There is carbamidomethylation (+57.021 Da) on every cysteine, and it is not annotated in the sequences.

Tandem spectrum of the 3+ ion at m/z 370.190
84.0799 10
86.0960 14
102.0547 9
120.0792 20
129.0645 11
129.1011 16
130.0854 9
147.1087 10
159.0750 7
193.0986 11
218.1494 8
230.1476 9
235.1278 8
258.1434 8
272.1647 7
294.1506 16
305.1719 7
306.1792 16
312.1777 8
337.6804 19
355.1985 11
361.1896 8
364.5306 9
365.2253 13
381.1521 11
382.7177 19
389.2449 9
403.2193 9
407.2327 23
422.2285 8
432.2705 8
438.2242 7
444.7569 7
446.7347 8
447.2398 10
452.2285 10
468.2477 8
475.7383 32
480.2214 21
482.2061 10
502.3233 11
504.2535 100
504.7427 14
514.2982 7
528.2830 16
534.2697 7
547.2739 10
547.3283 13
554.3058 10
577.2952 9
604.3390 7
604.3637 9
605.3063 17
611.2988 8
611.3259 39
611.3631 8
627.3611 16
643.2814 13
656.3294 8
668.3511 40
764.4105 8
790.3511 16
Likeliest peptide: TGGEHVYFAK
Match confidence: probable
Taxon: Homo sapiens | Neutral mass: 1107.548 Da | Residues the ladder does not order: G3-E4, A9-K10
Identified fragments: y2 = 218.1494; y3 = 365.2253; y4 = 528.2830; y5 = 627.3611; y6 = 764.4105; y8++ = 475.7383; y9++ = 504.2535; b2 = 159.0750; b5 = 482.2061; y1-H2O = 129.1011; y1-NH3 = 130.0854; y7-H2O++ = 438.2242; internal-GGEH = 381.1521; immonium K-NH3 = 84.0799; immonium E = 102.0547; immonium F = 120.0792

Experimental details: The specimen is from Homo sapiens. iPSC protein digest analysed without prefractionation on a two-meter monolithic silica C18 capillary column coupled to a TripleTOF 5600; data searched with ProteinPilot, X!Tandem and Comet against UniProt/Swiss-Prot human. Recorded for this sample: strain: 414C2 induced pluripotent stem cell line; material: cells. Protein digestion was performed with trypsin. MS instrument: TripleTOF 5600.